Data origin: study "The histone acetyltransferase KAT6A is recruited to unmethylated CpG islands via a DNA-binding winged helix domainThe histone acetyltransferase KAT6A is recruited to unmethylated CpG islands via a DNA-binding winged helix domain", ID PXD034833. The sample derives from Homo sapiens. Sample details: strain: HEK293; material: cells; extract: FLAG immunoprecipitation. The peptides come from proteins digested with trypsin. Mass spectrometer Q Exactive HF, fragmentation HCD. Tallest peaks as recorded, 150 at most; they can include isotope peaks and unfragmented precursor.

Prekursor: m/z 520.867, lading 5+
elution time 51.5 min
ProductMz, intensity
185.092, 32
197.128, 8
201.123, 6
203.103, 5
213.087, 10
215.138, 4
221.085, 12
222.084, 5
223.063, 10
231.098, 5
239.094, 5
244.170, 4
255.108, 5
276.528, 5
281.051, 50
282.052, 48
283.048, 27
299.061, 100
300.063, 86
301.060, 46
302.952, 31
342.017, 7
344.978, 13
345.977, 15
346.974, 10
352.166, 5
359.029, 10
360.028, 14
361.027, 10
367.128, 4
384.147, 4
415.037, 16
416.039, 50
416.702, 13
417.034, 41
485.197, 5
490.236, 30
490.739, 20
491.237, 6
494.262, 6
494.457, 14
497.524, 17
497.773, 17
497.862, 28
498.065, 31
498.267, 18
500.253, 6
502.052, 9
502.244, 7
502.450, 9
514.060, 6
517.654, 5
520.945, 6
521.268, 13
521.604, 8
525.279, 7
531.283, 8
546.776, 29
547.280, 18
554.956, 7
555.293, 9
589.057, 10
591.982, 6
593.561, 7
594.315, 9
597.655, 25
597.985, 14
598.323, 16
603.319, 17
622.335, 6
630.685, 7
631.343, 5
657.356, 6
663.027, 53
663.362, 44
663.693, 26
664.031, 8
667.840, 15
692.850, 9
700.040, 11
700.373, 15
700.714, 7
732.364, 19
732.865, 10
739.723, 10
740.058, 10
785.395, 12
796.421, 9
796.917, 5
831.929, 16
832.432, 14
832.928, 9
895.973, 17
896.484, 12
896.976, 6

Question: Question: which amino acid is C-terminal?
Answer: R (arginine).

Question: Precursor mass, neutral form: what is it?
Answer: Neutral mass = 5 × (m/z − 1.00728) = 2599.299 Da.

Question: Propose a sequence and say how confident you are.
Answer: DPGNTEPVKAKEELIFHC[Carbamidomethyl]GFRR, probability 99%

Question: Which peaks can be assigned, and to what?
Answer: 185.092 -> a2 | 213.087 -> b2 | 367.128 -> b4-17 | 384.147 -> b4 | 416.702 -> y6^2+ | 485.197 -> b5 | 490.236 -> y7^2+ | 490.739 -> y7^2+ isotope | 491.237 -> y7^2+ 2nd isotope | 497.862 -> y21^5+ | 498.065 -> y21^5+ isotope | 498.267 -> y21^5+ 2nd isotope | 531.283 -> y12^3+ | 546.776 -> y8^2+ | 547.280 -> y8^2+ isotope | 554.956 -> y13^3+ | 555.293 -> y13^3+ isotope | 597.655 -> y14^3+ | 597.985 -> y14^3+ isotope | 598.323 -> y14^3+ 2nd isotope | 603.319 -> y9^2+ | 630.685 -> y15^3+ | 663.027 -> y16^3+ | 663.362 -> y16^3+ isotope | 663.693 -> y16^3+ 2nd isotope | 664.031 -> y16^3+ 3rd isotope | 667.840 -> y10^2+ | 732.364 -> y11^2+ | 732.865 -> y11^2+ isotope | 739.723 -> y18^3+ | 740.058 -> y18^3+ isotope | 796.421 -> y12^2+ | 796.917 -> y12^2+ isotope | 831.929 -> y13^2+ | 832.432 -> y13^2+ isotope | 832.928 -> y13^2+ 2nd isotope | 895.973 -> y14^2+